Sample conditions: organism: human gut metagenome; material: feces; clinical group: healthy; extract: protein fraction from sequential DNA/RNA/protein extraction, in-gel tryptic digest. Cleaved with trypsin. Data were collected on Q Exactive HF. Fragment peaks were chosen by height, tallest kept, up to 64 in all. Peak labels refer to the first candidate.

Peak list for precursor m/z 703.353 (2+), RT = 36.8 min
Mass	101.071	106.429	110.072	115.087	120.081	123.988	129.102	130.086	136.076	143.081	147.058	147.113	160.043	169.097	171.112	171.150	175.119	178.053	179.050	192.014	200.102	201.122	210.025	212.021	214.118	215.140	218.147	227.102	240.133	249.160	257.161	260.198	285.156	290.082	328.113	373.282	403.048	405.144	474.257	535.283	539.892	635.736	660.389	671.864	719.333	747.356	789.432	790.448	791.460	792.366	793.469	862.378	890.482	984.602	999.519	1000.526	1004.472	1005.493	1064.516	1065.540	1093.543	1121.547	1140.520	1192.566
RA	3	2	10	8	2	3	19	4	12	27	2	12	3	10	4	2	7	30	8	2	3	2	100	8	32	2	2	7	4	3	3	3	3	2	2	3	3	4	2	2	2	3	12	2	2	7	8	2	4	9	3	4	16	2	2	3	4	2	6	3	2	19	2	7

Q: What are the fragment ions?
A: a2 at 115.087, y1-H2O at 129.102, y1-NH3 at 130.086, b2 at 143.081, y1 at 147.113, int. AAG at 200.102, b3 at 214.118, a4 at 257.161, y2 at 260.198, b4 at 285.156, y3 at 373.282, int. C(pam)TE at 405.144, y6 at 660.389, y7 at 789.432, y8 at 890.482, y9 at 1064.516, y10 at 1121.547, y11 at 1192.566

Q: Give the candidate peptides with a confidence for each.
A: AAAAGC(pam)TESAEILK (good)